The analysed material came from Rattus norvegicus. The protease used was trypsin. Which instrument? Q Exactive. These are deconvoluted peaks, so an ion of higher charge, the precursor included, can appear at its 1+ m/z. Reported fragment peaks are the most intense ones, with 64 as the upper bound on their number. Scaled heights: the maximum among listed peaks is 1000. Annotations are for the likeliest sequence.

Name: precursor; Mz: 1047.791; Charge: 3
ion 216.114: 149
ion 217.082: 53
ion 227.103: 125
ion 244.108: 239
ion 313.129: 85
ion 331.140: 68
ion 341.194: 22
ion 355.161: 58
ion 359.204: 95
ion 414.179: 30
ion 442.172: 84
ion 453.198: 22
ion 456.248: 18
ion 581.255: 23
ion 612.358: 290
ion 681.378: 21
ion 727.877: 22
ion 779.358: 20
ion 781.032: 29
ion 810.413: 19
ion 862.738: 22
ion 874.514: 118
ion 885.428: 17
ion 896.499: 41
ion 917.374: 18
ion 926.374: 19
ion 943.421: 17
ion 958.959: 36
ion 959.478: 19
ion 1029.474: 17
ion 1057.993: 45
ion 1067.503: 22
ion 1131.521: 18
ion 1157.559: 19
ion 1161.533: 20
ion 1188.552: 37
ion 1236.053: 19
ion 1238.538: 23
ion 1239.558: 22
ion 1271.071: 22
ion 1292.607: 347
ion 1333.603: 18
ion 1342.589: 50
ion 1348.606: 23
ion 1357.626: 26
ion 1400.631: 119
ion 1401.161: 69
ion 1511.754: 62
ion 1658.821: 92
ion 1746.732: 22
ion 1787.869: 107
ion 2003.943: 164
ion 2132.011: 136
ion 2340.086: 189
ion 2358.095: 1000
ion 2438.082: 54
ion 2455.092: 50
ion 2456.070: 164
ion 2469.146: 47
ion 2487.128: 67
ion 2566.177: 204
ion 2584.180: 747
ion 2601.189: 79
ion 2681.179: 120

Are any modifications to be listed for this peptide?
Yes, the following: phosphorylation on S23.

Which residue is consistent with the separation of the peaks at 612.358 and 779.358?
The two peaks differ by 167.000; this matches serine (S) with phosphorylation, residue mass 166.998.

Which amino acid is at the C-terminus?
R = arginine.

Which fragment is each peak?
m/z 359.204: y3
m/z 612.358: y5
m/z 779.358: y6
m/z 1238.538: y10
m/z 943.421: y17++
m/z 2456.070: y22
m/z 244.108: b2
m/z 331.140: b3
m/z 341.194: y3-H2O
m/z 681.378: y6-H3PO4
m/z 810.413: y7-H3PO4
m/z 727.877: y14-H3PO4++
m/z 1511.754: y15-H3PO4
m/z 1658.821: y16-H3PO4
m/z 1787.869: y17-H3PO4
m/z 958.959: y18-H3PO4++
m/z 2003.943: y19-H3PO4
m/z 2132.011: y20-H3PO4
m/z 2358.095: y22-H3PO4
m/z 2438.082: y22-H2O
m/z 2487.128: y23-H3PO4
m/z 2584.180: y24-H3PO4
m/z 1292.607: y24-H3PO4++
m/z 1400.631: y26-H3PO4++
m/z 313.129: b3-H2O
m/z 442.172: b4-H2O
m/z 216.114: a2
m/z 217.082: int. SE
m/z 227.103: int. EP
m/z 355.161: int. PEQ
m/z 453.198: int. EPEP
m/z 581.255: int. PEPEQ

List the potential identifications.
1) GWSEPEPEQSEEFGGGTVTQTES(+79.97)PRPSR: 99%

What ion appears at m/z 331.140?
At m/z 331.140: b3, corresponding to the first 3 residues (GWS), charge 1+.

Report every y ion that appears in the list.
y3, y5, y6, y10, y17 and y22.

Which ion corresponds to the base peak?
m/z 2358.095 is labelled y22-H3PO4, which refers to the last 22 residues (PEQSEEFGGGTVTQTESPRPSR), charge 1+ after loss of phosphoric acid.

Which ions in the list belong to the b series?
b2 and b3.